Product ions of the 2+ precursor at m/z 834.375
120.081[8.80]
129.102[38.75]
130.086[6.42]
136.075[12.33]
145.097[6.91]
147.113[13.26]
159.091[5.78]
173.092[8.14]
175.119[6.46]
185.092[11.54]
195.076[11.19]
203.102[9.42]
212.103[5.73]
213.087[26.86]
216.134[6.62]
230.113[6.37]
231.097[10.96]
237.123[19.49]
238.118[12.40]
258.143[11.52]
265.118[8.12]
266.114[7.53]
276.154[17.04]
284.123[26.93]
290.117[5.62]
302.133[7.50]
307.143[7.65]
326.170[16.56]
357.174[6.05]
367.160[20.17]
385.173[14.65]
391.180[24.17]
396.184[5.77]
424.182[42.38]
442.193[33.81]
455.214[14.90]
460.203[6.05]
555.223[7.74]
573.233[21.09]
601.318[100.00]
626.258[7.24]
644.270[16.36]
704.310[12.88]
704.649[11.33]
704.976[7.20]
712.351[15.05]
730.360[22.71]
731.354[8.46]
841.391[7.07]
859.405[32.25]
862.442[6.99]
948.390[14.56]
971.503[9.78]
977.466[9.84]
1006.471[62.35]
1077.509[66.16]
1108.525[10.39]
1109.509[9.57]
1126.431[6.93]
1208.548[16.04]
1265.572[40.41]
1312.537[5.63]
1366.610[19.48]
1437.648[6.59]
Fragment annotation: y1 +K (147.113) | y2 +E (276.154) | y3 +D (391.180) | y5 +PI (601.318) | y6 +E (730.360) | y7 +E (859.405) | y8 +F (1006.471) | y9 +A (1077.509) | y10 +M (1208.548) | y11 +G (1265.572) | y12 +T (1366.610) | y13 +A (1437.648) | b2 +ET (231.097) | b3 +A (302.133) | b5 +TG (460.203) | y1-H2O (129.102) | y1-NH3 (130.086) | y2-H2O (258.143) | y6-H2O (712.351) | y7-H2O (841.391) | b2-H2O (213.087) | b3-H2O (284.123) | b4-H2O (385.173) | b5-H2O (442.193) | b6-H2O (573.233) | b7-H2O (644.270) | a2 (203.102) | int TA-CO (145.097) | int TA (173.092) | int ATG-H2O (212.103) | int ATG (230.113) | int TGM (290.117) | int PID (326.170) | int EPID (455.214) | immonium F (120.081)
Candidate: ETATGMAFEEPIDEK
Assignment confidence: 0.99
PTMs: none
Formula: C71H110N16O28S
Theoretical neutral mass: 1666.7396 Da
Matched intensity: 71%
Bond coverage: 12 of 14
Protein's organism: Homo sapiens
Measured neutral mass: 1666.735 Da
Order taken from the database: E1-T2, P11-I12

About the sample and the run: The sample comes from Homo sapiens. Recorded for this sample: strain: K562; treatment: none (nuclear proteome); extract: nuclear extract, FASP digest; method: label-free, SAX fractionation; fraction: SAX pH 3. Peptides were fragmented with HCD.